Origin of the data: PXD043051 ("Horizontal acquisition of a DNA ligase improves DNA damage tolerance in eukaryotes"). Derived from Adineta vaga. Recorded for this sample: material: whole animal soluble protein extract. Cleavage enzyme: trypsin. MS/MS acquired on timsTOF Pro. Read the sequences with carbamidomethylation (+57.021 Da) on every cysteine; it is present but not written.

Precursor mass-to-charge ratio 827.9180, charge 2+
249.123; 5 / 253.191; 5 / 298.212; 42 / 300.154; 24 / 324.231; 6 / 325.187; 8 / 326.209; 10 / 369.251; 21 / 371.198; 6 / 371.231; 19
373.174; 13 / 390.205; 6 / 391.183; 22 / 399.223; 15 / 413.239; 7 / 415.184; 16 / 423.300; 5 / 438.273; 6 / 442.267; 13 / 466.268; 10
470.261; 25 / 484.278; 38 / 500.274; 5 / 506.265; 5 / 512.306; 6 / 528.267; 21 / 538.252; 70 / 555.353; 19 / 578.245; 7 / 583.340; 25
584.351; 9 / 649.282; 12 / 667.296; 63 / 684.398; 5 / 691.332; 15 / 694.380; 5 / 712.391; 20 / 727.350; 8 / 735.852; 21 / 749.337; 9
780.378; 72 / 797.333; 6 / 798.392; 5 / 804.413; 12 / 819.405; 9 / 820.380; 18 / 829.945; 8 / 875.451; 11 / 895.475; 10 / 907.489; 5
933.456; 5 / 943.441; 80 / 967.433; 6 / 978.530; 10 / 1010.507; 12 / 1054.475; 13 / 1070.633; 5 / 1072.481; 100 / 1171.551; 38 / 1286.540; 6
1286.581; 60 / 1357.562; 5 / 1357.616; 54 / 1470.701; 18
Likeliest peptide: AILADVEYLEFEDK [confident, 99%]
Modifications: none
Theoretical neutral mass: 1653.8138 Da
Error: +4.6 ppm
Backbone bonds with an ion: 10 of 13
Order not shown by the fragments: A1-I2, E12-K14
Explained peaks:
249.123; 5 [none] / 253.191; 5 [none] / 298.212; 42 [b3] / 300.154; 24 [internal-LAD] / 324.231; 6 [none] / 325.187; 8 [none] / 326.209; 10 [none] / 369.251; 21 [b4] / 371.198; 6 [none] / 371.231; 19 [none]
373.174; 13 [y3-H2O] / 390.205; 6 [internal-LEF] / 391.183; 22 [y3] / 399.223; 15 [internal-LADV] / 413.239; 7 [internal-ILAD] / 415.184; 16 [internal-ADVE] / 423.300; 5 [none] / 438.273; 6 [none] / 442.267; 13 [none] / 466.268; 10 [b5-H2O]
470.261; 25 [none] / 484.278; 38 [b5] / 500.274; 5 [none] / 506.265; 5 [none] / 512.306; 6 [none] / 528.267; 21 [none] / 538.252; 70 [y4] / 555.353; 19 [a6] / 578.245; 7 [none] / 583.340; 25 [b6]
584.351; 9 [none] / 649.282; 12 [y5-H2O] / 667.296; 63 [y5] / 684.398; 5 [a7] / 691.332; 15 [none] / 694.380; 5 [b7-H2O] / 712.391; 20 [b7] / 727.350; 8 [none] / 735.852; 21 [y12(2+)] / 749.337; 9 [none]
780.378; 72 [y6] / 797.333; 6 [none] / 798.392; 5 [none] / 804.413; 12 [none] / 819.405; 9 [p-NH3(2+)] / 820.380; 18 [none] / 829.945; 8 [none] / 875.451; 11 [b8] / 895.475; 10 [none] / 907.489; 5 [none]
933.456; 5 [none] / 943.441; 80 [y7] / 967.433; 6 [none] / 978.530; 10 [none] / 1010.507; 12 [none] / 1054.475; 13 [y8-H2O] / 1070.633; 5 [none] / 1072.481; 100 [y8] / 1171.551; 38 [y9] / 1286.540; 6 [none]
1286.581; 60 [y10] / 1357.562; 5 [none] / 1357.616; 54 [y11] / 1470.701; 18 [y12]